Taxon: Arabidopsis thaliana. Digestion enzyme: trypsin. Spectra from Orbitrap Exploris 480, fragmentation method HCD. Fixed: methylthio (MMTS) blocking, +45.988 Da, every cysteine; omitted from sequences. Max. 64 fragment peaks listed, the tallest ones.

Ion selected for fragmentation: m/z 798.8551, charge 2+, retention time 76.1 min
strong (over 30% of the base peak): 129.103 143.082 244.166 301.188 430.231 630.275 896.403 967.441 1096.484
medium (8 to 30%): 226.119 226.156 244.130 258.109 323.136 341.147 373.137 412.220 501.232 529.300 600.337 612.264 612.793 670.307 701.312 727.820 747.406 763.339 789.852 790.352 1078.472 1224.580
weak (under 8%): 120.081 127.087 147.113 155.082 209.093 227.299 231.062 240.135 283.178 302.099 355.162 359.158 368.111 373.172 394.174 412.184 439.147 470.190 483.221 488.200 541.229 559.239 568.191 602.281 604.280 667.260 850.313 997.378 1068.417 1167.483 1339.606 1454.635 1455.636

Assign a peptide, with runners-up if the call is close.
AADDKEACFAVEGPK
Posterior probability: 0.99
Lower-ranked matches: none found

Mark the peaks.
129.103 is y1-H2O, 1096.484 is y10, 967.441 is y9, 301.188 is y3, 896.403 is y8, 430.231 is y4, 630.275 is b6, 244.166 is y2, 143.082 is b2, 244.130 is DK internal, 373.137 is b4, 258.109 is b3, 612.793 is y11++, 747.406 is y7, 600.337 is y6, 529.300 is y5, 612.264 is b6-H2O, 670.307 is y12++, 727.820 is y13++, 1224.580 is y11, 701.312 is b7, 790.352 is p-NH3++, 412.220 is y4-H2O, 763.339 is y14++, 789.852 is p-H2O++, 1078.472 is y10-H2O, 501.232 is b5, 226.156 is y2-H2O, 359.158 is DDK internal, 1068.417 is b10, 483.221 is b5-H2O, 488.200 is DDKE internal, 302.099 is ADD internal, 1455.636 is y13 isotope, 1454.635 is y13, 147.113 is y1, 120.081 is immonium F, 1339.606 is y12, 373.172 is DKE internal, 155.082 is GP internal, 850.313 is b8, 439.147 is ACFA internal, 127.087 is GP-CO internal, 368.111 is ACF internal, 997.378 is b9, 1167.483 is b11, 602.281 is a6, 283.178 is y3-H2O, 355.162 is DKE-H2O internal, 231.062 is DD internal, 604.280 is y11-NH3++

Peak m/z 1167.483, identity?
mz=1167.483; ion=b11; description=the first 11 residues (AADDKEACFAV), charge 1+

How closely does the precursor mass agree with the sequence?
Theory gives m/z 798.8553; the error is then -0.2 ppm.